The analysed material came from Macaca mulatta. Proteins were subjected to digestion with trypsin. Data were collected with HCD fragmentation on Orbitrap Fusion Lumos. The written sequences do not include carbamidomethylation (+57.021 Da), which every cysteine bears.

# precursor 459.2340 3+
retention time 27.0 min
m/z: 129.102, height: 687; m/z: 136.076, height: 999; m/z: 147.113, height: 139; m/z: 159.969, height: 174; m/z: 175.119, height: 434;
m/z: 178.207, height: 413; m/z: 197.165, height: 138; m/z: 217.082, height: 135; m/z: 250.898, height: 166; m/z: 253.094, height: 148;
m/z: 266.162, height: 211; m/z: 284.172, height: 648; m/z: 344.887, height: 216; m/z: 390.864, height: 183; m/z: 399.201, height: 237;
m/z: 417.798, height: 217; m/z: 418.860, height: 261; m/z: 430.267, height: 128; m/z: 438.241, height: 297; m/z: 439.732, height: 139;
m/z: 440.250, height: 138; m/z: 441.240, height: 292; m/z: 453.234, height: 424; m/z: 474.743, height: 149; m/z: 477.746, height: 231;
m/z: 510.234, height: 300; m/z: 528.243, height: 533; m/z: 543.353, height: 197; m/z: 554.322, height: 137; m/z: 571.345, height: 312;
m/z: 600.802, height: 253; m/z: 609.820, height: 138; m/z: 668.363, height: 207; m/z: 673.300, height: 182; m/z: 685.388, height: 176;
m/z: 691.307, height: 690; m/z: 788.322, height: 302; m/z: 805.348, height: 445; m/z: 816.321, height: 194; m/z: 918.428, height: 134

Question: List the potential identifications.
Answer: KLSEINYEDHK
Confidence in the match: near certain, 99%

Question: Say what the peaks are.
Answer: 147.11 (y1+); 284.17 (y2+); 399.20 (y3+); 528.24 (y4+); 691.31 (y5+); 805.35 (y6+); 918.43 (y7+); 571.35 (b5+); 685.39 (b6+); 129.10 (y1-H2O+); 266.16 (y2-H2O+); 510.23 (y4-H2O+); 673.30 (y5-H2O+); 788.32 (y6-NH3+); 440.25 (b4-H2O+); 441.24 (b4-NH3+); 554.32 (b5-NH3+); 668.36 (b6-NH3+); 543.35 (a5+); 453.23 (prec-H2O+++); 217.08 (int(SE)); 253.09 (int(DH)); 136.08 (imm Y)

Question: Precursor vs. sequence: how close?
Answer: Calc. m/z 459.2333, error +1.6 ppm.

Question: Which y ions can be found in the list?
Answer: y1, y2, y3, y4, y5, y6 and y7.